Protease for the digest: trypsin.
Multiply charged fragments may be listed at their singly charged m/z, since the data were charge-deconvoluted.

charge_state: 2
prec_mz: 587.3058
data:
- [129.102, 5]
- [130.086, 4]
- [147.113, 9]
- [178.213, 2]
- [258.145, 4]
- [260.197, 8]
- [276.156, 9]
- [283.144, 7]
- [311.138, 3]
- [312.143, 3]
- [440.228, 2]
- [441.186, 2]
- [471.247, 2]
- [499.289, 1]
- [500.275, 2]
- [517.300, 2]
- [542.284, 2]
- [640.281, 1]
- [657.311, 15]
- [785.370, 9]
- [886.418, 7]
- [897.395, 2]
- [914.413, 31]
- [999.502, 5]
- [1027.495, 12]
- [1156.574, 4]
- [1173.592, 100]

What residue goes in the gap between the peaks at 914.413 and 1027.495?
That is a gap of 113.082, so it matches leucine or isoleucine (L/I) (residue mass 113.084).

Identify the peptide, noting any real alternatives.
RWQADQELK (99%)

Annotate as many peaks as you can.
147.113 is y1 | 260.197 is y2 | 517.300 is y4 | 471.247 is b3 | 542.284 is b4 | 657.311 is b5 | 785.370 is b6 | 914.413 is b7 | 1027.495 is b8 | 129.102 is y1-H2O | 130.086 is y1-NH3 | 499.289 is y4-H2O | 500.275 is y4-NH3 | 640.281 is b5-NH3 | 897.395 is b7-NH3 | 886.418 is a7 | 999.502 is a8